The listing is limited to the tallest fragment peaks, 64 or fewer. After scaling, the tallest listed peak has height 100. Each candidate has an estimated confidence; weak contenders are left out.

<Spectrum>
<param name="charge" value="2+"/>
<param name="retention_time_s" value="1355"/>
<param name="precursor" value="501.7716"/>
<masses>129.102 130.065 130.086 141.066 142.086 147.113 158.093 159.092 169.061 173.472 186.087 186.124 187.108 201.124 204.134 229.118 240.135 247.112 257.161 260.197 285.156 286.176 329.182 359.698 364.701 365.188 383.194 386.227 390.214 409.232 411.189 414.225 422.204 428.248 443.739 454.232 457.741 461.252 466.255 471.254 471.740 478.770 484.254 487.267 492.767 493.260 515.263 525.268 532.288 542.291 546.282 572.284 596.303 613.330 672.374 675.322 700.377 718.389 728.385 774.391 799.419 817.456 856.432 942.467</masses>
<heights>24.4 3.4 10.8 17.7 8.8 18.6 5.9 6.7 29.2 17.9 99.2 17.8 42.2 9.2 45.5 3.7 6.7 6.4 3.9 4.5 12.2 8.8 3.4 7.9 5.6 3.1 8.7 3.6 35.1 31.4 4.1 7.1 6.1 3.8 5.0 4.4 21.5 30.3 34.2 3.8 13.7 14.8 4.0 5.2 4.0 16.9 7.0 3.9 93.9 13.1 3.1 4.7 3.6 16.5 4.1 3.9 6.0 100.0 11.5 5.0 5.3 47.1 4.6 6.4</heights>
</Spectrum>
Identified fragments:
y1-H2O	129.102
y1-NH3	130.086
y1	147.113
a2	158.093
imm W	159.092
b2-NH3	169.061
b2	186.087
y2-H2O	186.124
y2-NH3	187.108
y2	204.134
a3	257.161
b3	285.156
internal VK[Carboxymethyl]	286.176
internal K[Carboxymethyl]AA	329.182
y6²⁺	359.698
y3	390.214
y7²⁺	409.232
internal VK[Carboxymethyl]AA	428.248
b4-NH3	454.232
y8-NH3²⁺	457.741
y4	461.252
y8²⁺	466.255
b4	471.254
precursor-H2O²⁺	492.767
precursor-NH3²⁺	493.260
y5-NH3	515.263
b5-NH3	525.268
y5	532.288
b5	542.291
b6-NH3	596.303
b6	613.330
y6	718.389
y7	817.456
b8	856.432
Candidate peptides:
1. ANVK[Carboxymethyl]AAWGK [75%]

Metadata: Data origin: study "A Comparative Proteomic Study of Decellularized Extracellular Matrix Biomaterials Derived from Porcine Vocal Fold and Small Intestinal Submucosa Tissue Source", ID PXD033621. The sample analysed here came from Sus scrofa. Conditions of this sample: material: vocal fold; treatment: native (not decellularized). Proteolysis: trypsin. The peptides were measured on Orbitrap Fusion.